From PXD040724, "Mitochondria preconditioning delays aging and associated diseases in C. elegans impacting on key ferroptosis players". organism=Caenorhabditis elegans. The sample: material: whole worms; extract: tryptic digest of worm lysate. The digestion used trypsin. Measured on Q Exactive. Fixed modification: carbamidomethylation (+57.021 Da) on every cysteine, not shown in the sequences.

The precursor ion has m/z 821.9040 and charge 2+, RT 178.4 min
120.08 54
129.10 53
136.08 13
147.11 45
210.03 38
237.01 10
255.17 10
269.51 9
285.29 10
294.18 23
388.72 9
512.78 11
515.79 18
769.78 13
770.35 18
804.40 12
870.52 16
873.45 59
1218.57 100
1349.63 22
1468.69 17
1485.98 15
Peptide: [Acetyl]-TTLRPFDVMDMFK
Certainty: fairly confident
Modified residues: acetylation on the N-terminus
Share of listed intensity explained: 65%
Backbone bonds with an ion: 4 of 12
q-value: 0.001
From protein: N-alpha-acetyltransferase 20 (natb-1, Q965S3)
Precursor neutral mass: 1641.793 Da
Fragment annotation:
* 120.08 = immonium F
* 129.10 = y1-H2O
* 147.11 = y1
* 294.18 = y2
* 770.35 = y6
* 873.45 = b7
* 1218.57 = b10
* 1349.63 = b11